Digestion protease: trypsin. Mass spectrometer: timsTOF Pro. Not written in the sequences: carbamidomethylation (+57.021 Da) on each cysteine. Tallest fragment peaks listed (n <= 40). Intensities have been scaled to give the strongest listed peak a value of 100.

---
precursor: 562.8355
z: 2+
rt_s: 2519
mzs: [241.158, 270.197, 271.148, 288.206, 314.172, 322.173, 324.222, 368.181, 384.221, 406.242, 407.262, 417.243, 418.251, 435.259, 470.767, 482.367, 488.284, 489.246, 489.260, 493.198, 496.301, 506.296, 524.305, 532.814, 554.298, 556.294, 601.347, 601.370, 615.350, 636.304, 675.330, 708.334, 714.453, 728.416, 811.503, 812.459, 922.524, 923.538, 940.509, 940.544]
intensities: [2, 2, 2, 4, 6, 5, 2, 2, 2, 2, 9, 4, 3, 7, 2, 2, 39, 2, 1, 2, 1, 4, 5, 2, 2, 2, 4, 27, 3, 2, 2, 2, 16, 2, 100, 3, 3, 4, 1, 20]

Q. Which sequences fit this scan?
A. AIEPLIAEIR (99%)

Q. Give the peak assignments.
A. 288.206 y2; 314.172 b3; 417.243 y3; 488.284 y4; 506.296 b5-18; 524.305 b5; 601.370 y5; 714.453 y6; 811.503 y7; 922.524 y8-18; 940.544 y8

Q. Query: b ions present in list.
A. b3 and b5.

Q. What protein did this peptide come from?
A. Intermediate filament-like cell shape determinant creS (creS, A0A0H3CD98), residues 61 to 70.

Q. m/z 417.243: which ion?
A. What appears at m/z 417.243 is y3, namely the last 3 residues (EIR), charge 1+.

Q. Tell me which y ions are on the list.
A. y2, y3, y4, y5, y6, y7 and y8.